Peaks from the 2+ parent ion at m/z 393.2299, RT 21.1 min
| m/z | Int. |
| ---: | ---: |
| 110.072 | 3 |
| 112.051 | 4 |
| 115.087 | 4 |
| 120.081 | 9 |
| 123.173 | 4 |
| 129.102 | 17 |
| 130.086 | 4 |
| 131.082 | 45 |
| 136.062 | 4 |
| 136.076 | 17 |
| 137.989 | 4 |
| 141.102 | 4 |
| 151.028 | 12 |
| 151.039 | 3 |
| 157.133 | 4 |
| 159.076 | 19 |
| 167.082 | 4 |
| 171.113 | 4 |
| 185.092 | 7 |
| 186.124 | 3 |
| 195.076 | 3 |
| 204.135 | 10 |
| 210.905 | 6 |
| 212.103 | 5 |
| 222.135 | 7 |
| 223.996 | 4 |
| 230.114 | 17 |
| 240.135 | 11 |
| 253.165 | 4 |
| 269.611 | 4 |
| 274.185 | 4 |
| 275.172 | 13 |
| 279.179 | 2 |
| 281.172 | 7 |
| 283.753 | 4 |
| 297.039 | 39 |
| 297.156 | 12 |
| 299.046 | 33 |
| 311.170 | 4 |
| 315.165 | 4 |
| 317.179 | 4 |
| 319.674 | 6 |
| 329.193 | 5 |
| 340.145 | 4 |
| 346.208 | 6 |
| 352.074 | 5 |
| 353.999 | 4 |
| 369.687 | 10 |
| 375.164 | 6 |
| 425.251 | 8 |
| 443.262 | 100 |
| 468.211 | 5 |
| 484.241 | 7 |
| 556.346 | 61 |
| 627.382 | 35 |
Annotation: y5 = 443.26 | y6 = 556.35 | a2 = 131.08 | y7 = 627.38 | b2 = 159.08 | b3 = 230.11 | y1-H2O = 129.10 | y3 = 275.17 | int(PAAG) = 297.16 | int(PAA) = 240.14 | y2 = 204.14 | y5++ = 222.14 | y4 = 346.21 | b3-H2O = 212.10 | y1-NH3 = 130.09 | y2-H2O = 186.12
Ranking:
1) SAAIPAAGK: 0.99
Formula: C34H60N10O11
Neutral mass: 784.445 Da
Order taken from the database: S1-A2, G8-K9

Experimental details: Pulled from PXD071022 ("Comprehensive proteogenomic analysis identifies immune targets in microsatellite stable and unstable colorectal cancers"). Sample: Homo sapiens. Conditions of this sample: material: primary tumor tissue (sigmoid colon); clinical group: colon adenocarcinoma; extract: HLA class I peptides (W6/32 immunoprecipitation). Measurement was carried out with no protease digestion. Analysis was carried out on Orbitrap Ascend.